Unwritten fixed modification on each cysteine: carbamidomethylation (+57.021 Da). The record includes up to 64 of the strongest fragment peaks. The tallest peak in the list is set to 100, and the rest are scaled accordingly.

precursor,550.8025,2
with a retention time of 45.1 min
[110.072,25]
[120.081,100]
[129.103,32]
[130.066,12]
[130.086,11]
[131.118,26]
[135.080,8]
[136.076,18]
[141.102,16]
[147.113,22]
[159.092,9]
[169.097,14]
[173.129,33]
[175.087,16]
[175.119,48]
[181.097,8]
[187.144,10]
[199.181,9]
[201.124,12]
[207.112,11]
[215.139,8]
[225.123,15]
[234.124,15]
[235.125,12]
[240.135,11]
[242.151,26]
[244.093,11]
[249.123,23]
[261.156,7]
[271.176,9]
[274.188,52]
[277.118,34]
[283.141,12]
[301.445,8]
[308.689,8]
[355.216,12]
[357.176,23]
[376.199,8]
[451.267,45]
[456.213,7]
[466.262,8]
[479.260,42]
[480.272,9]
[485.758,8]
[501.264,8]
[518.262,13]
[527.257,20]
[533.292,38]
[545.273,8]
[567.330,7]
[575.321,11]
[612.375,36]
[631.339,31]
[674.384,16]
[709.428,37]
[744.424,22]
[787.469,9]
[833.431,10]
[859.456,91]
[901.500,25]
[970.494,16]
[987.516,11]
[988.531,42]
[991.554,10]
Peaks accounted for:
175.119 y1 +R
274.188 y2 +V
518.262 y4 +ED
631.339 y5 +I
744.424 y6 +I
859.456 y7 +D
987.516 y8 +Q
242.151 b2 +IQ
357.176 b3 +D
970.494 y8-NH3
225.123 b2-NH3
Best hit: IQDIIEDVR 99%
Modifications: none
Chemical formula: C47H81N13O17
Calculated monoisotopic mass: 1099.5873 Da
Mass error: +2.8 ppm
Bond coverage: 7 of 8
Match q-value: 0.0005
Protein's organism: Danio rerio
Order taken from the database: E6-D7

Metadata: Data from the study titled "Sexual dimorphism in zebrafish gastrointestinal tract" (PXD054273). organism=Danio rerio. The digestion used trypsin. Note that the data were acquired on Q Exactive HF with HCD fragmentation.